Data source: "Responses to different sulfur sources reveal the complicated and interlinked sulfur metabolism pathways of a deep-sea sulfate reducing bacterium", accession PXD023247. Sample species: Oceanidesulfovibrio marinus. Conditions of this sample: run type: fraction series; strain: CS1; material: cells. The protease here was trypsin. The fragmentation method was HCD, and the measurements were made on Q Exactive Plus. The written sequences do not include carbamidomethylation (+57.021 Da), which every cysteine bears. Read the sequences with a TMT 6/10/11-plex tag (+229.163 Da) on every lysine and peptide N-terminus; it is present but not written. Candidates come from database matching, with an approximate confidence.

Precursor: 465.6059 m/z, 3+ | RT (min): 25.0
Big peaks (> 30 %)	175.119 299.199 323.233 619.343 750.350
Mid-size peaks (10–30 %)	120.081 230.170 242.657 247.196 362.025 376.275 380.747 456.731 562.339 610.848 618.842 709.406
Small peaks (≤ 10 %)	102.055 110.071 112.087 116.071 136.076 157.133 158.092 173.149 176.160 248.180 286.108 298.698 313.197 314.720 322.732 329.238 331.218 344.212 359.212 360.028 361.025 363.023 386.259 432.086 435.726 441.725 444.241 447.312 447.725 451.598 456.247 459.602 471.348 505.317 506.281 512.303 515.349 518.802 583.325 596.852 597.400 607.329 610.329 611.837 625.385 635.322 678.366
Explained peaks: y1 +R at 175.12, y3^2+ +LK at 323.23, y4^2+ +D at 380.75, y6^2+ +FE at 518.80, b1 +E at 359.21, b2 +F at 506.28, b3 +E at 635.32, b4 +D at 750.35, b6^2+ +LK at 610.85, y1-NH3 at 158.09, y2-NH3 at 515.35, y3-NH3^2+ at 314.72, a1 at 331.22, a3 at 607.33, prec-H2O^3+ at 459.60, internal LK at 471.35, imm. E at 102.06, imm. R-NH3 at 112.09, imm. F at 120.08, intact tag at 230.17
What it could be:
- EFEDLKR, probability 95%
Mods: only the fixed ones | Formula: C57[13C]8H105N13[15N]2O18 | Theoretical neutral mass: 1393.7971 Da | Precursor error: -0.9 ppm | Order taken from the database: L5-K6